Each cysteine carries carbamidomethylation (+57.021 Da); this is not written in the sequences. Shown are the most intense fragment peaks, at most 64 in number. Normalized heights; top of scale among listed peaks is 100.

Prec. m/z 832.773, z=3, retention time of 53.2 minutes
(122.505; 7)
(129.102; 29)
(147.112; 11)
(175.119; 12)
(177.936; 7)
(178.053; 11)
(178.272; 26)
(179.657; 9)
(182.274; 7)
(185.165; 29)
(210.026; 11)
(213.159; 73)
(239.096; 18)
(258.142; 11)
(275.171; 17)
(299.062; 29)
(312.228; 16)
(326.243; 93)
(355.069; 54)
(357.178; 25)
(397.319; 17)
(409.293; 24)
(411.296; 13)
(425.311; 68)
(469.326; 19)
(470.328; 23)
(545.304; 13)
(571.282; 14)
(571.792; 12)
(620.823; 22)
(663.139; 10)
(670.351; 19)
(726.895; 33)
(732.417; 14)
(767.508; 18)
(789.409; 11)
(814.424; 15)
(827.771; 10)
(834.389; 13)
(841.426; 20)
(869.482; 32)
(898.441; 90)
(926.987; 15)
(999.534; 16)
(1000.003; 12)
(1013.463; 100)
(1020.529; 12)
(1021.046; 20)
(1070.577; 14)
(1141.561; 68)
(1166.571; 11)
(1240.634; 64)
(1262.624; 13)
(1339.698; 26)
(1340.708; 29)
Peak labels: 147.112 -> y1+ +K; 275.171 -> y2+ +Q; 545.304 -> y5+ +AAQ; 869.482 -> y8+ +PQV; 1020.529 -> y18++; 357.178 -> b3+ +VEQ; 1262.624 -> b11+; 129.102 -> y1-H2O+; 258.142 -> y2-NH3+; 1166.571 -> b21-NH3++
Candidate sequences:
1) VEQVKFDALTMHVQPQVAAQQK as its M+1 isotope [0.60]
Precursor neutral mass: 2495.297 Da (M+1 peak)

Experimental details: The sample under study is from Mus musculus. Sample conditions: material: kidney; time: adult; extract: 80S ribosome (monosome) proteins. Protein cleavage by trypsin. Which instrument and fragmentation? Orbitrap Fusion Lumos and HCD.